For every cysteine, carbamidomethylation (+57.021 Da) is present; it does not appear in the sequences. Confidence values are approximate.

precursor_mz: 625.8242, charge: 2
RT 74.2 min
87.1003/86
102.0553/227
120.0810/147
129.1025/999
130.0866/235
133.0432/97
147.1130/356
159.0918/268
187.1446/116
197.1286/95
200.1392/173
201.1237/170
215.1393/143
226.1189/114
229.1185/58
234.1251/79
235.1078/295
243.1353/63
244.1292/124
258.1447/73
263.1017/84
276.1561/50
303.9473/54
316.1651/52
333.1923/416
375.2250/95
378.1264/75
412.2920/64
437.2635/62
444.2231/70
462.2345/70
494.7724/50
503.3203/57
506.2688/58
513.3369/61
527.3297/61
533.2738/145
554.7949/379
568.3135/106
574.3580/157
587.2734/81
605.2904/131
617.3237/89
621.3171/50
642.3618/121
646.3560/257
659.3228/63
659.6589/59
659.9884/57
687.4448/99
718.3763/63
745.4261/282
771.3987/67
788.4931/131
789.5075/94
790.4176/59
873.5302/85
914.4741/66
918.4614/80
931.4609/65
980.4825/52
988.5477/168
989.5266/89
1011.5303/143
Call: N(deam)FDKVLAEWK (prob. 99%)
PTMs: deamidation on N1
Calculated mass: 1249.6343 Da
Precursor error: -0.4 ppm
Intensity explained: 59%
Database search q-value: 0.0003
Order not fixed by the main ion series: none
Annotation:
- 129.1025: y1-H2O
- 333.1923: y2
- 147.1130: y1
- 235.1078: a2
- 745.4261: y6
- 159.0918: immonium W
- 646.3560: y5
- 130.0866: y1-NH3
- 102.0553: immonium E
- 988.5477: y8
- 120.0810: immonium F
- 533.2738: y4
- 605.2904: b5
- 244.1292: internal DK
- 568.3135: y9++
- 873.5302: y7
- 263.1017: b2
- 587.2734: b5-H2O
- 918.4614: b8
- 378.1264: b3
- 444.2231: y3-H2O
- 462.2345: y3
- 771.3987: b7-H2O
- 412.2920: internal KVLA
- 718.3763: b6
- 437.2635: y7++
- 316.1651: y2-NH3
- 494.7724: y8++

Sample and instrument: In terms of species, the sample is from Mus musculus. Peptides were produced with trypsin as the protease. Instrument = Q Exactive HF; fragmentation = HCD.